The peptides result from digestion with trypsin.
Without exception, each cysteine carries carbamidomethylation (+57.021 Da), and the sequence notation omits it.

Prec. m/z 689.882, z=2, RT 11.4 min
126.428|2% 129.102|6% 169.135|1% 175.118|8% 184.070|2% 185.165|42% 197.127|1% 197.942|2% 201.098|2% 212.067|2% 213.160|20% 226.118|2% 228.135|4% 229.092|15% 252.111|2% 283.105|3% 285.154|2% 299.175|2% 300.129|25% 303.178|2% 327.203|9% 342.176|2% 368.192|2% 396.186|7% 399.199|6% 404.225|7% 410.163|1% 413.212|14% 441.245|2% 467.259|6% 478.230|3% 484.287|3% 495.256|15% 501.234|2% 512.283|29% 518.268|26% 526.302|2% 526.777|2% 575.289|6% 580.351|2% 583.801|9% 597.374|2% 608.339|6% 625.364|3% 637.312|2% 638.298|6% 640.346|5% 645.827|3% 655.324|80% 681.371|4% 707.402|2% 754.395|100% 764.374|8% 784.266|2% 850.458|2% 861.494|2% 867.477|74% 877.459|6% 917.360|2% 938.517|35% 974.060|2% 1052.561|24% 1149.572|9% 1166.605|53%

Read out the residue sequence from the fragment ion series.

The precursor ion (m/z 689.882, charge 2+) has a neutral mass of 1377.749 Da.

With water plus a proton (19.018) as the starting point, the y ladder from the C-terminus reads:
y1 175.118: +156.100 = R
y2 303.178: +128.060 = Q
y3 404.225: +101.047 = T
y4 518.268: +114.043 = N
y5 655.324: +137.056 = H
y6 754.395: +99.071 = V
y7 867.477: +113.082 = L/I
y8 938.517: +71.040 = A
y9 1052.561: +114.044 = N
y10 1166.605: +114.044 = N
From the end of the y ladder to the whole peptide (MH+): 212.15 = possibly L/I + V (order not shown)

b ladder as read from the N-terminus, with a proton (1.007) as the base:
b2 213.160: +212.153 = possibly L/I + V (order not shown)
b3 327.203: +114.043 = N
b4 441.245: +114.042 = N
b5 512.283: +71.038 = A
b6 625.364: +113.081 = L/I
b8 861.494: +236.130 = possibly H + V (order not shown)

These singly charged ions give only part of the sequence: [212.153 Da]NNALVHNTQR. L is written for L/I.

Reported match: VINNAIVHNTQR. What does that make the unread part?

212.153: VI, 212.152 by calculation
The peptide's calculated mass is 1377.748 Da.

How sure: 99%
Ions assigned: y1 (175.118), y2 (303.178), y3 (404.225), y4 (518.268), y5 (655.324), y6 (754.395), y7 (867.477), y8 (938.517), y9 (1052.561), y9++ (526.777), y10 (1166.605), y10++ (583.801), y11++ (640.346), b2 (213.160), b3 (327.203), b4 (441.245), b5 (512.283), b6 (625.364), b8 (861.494), y5-H2O (637.312), y5-NH3 (638.298), y7-NH3 (850.458), y10-NH3 (1149.572), y10-NH3++ (575.289), b5-NH3 (495.256), b6-NH3 (608.339), b7-NH3 (707.402), a2 (185.165), a5 (484.287), a6 (597.374), precursor-NH3++ (681.371), internal NN-CO (201.098), internal IN (228.135), internal NN (229.092), internal HN (252.111), internal NNA (300.129), internal INN (342.176), internal INNA (413.212)